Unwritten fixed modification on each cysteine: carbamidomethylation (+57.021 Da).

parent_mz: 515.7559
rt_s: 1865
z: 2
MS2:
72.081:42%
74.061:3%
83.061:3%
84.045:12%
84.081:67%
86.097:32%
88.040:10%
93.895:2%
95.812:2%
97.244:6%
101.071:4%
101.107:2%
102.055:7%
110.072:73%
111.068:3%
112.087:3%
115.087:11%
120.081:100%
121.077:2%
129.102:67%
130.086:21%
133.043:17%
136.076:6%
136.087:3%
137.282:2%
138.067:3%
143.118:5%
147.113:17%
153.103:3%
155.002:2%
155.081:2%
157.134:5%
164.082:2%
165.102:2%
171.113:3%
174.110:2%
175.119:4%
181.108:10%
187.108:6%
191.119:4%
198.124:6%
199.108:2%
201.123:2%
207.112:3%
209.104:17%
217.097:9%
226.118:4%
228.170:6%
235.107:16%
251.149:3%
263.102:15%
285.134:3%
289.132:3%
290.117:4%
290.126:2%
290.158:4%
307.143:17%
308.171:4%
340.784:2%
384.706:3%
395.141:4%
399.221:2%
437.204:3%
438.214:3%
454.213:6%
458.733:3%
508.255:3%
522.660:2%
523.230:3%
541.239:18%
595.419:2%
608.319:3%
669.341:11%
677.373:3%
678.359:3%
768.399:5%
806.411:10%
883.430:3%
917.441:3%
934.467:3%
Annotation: [(147.113, "y1 +K"), (307.143, "y2 +C"), (454.213, "y3 +F"), (541.239, "y4 +S"), (669.341, "y5 +K"), (768.399, "y6 +V"), (384.706, "y6++"), (883.430, "y7 +D"), (263.102, "b2 +FD"), (129.102, "y1-H2O"), (130.086, "y1-NH3"), (289.132, "y2-H2O"), (290.117, "y2-NH3"), (523.230, "y4-H2O"), (235.107, "a2"), (72.081, "imm(V)"), (84.081, "imm(K-NH3)"), (88.040, "imm(D)"), (101.107, "imm(K)"), (120.081, "imm(F)"), (133.043, "imm(C(cam))")]
Putative IDs: {"FDVKSFCK": "very strong, 99%"}
Modified residues: only the fixed ones | Molecular formula: C47H71N11O13S | Monoisotopic mass: 1029.4954 Da | Precursor error: +1.8 ppm | Intensity explained: 57% | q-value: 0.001 | Protein match: Lumican (Lum, P51886) | Residues: 289-296 | Order not shown by the fragments: none

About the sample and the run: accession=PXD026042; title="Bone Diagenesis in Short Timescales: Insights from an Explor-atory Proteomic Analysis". The sample derives from Rattus rattus. Sample conditions: material: limb bone; extract: acid-insoluble guanidine hydrochloride extract. The proteins were cleaved with trypsin. These spectra were measured on Q Exactive HF.